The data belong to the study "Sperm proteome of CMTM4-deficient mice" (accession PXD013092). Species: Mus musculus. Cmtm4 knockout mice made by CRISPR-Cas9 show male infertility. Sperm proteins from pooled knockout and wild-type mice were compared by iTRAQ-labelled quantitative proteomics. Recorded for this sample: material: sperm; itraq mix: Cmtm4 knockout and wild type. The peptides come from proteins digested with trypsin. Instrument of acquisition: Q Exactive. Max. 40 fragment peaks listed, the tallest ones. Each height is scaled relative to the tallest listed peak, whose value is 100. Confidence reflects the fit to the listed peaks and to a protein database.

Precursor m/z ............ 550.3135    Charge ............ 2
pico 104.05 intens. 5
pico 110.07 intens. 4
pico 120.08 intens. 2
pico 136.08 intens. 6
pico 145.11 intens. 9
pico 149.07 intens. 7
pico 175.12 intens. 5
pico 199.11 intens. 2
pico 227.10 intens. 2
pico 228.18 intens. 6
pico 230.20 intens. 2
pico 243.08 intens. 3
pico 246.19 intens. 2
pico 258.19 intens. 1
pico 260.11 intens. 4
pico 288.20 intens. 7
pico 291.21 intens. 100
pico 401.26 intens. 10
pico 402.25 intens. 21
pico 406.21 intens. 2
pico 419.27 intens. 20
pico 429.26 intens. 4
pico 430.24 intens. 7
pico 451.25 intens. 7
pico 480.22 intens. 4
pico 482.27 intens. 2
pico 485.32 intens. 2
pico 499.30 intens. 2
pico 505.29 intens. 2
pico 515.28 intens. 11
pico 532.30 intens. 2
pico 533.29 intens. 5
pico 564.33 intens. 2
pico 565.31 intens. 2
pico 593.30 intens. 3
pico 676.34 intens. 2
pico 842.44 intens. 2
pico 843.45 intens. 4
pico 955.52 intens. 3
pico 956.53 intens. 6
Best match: [+144.1021]-LLNPDDLR, 0.90
Modifications: an iTRAQ 4-plex tag on the N-terminus
Elemental formula: C45[13C]3H82N13[15N]O15
Precursor error: -2.8 ppm
Source protein: Ankyrin repeat and LEM domain-containing protein 2 (Ankle2, Q6P1H6)
Location: 76-83
Species: Mus musculus
Order not shown by the fragments: L2-N3, P4-D6
What each peak is: tag ion = 145.11 | y1+ = 175.12 | a1+ = 230.20 | b1+ = 258.19 | y2+ = 288.20 | b3+ = 485.32 | y7+ = 842.44